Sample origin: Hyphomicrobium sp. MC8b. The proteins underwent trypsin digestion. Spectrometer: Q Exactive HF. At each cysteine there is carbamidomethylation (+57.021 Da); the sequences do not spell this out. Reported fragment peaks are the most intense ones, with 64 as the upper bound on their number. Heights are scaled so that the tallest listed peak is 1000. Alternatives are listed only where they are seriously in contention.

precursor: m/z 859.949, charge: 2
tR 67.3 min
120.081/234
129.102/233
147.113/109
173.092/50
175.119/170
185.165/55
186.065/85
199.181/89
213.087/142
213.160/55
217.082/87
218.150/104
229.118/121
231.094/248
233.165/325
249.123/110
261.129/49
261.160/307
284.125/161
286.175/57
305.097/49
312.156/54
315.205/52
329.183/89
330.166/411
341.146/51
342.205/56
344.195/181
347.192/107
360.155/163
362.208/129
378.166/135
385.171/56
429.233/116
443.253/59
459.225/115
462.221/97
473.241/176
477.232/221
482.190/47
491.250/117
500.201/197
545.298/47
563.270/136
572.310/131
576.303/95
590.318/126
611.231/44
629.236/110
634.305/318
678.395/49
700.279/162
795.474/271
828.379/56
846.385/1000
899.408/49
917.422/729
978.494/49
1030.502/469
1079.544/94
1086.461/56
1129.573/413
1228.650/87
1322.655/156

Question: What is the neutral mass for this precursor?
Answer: The calculation (m/z − 1.00728) × 2 returns 1717.883 Da.

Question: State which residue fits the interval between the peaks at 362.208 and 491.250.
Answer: The two peaks differ by 129.042; this matches glutamate (E), residue mass 129.043.

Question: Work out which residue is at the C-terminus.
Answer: Lysine (K)

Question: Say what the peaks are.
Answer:
ion	m/z
y1 +K	147.113
y2 +A	218.150
y3 +E	347.192
y4 +D	462.221
y5 +T	563.270
y6 +A	634.305
y8 +PD	846.385
y9 +A	917.422
y10 +I	1030.502
y11 +V	1129.573
y12 +V	1228.650
b2 +IF	261.160
b3 +T	362.208
b4 +E	491.250
b5 +V	590.318
y1-18	129.102
y3-18	329.183
y3-17	330.166
y8-18	828.379
y9-18	899.408
b3-18	344.195
b4-18	473.241
b5-18	572.310
a2	233.165
internal AT	173.092
internal VI-28	185.165
internal PD	213.087
internal VI	213.160
internal TD	217.082
internal EV	229.118
internal FT	249.123
internal APD	284.125
internal FTE-18	360.155
internal FTE	378.166
internal PDAT	385.171
internal TEVV	429.233
internal FTEV	477.232
internal PDATD	500.201
immonium F	120.081

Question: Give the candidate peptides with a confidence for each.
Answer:
1. IFTEVVIAPDATDEAK (confidence 99%)

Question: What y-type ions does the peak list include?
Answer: y1, y2, y3, y4, y5, y6, y8, y9, y10, y11 and y12.